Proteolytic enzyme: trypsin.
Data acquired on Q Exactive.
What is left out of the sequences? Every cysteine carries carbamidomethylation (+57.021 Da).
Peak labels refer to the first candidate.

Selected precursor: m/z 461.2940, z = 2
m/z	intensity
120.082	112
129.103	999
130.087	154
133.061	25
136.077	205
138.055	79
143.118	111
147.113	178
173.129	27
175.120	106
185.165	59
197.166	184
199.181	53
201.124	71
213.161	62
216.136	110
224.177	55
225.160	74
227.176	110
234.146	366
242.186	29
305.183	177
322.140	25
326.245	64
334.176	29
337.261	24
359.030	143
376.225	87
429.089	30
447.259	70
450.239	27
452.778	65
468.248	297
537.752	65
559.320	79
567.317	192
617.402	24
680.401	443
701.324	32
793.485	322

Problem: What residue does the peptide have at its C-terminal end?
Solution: Lysine, K.

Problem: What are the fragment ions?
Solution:
147.11  y1 +K
234.15  y2 +S
305.18  y3 +A
468.25  y4 +Y
567.32  y5 +V
680.40  y6 +L
793.49  y7 +L
242.19  b2 +KL
617.40  b5 +LVY
129.10  y1-H2O
130.09  y1-NH3
216.14  y2-H2O
450.24  y4-H2O
224.18  b2-H2O
225.16  b2-NH3
337.26  b3-H2O
452.78  p-NH3++
185.17  internal-LV-CO
199.18  internal-LL-CO
213.16  internal-LV
227.18  internal-LL
322.14  internal-YAS
326.25  internal-LLV
334.18  internal-VYA
376.23  internal-LVY
447.26  internal-LVYA
136.08  immonium Y

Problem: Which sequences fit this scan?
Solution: KLLVYASK [99%]

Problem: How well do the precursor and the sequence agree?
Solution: We calculate m/z 461.2920, so the error is +4.3 ppm.

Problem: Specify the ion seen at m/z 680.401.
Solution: mz=680.401; ion=y6; description=the last 6 residues (LVYASK), charge 1+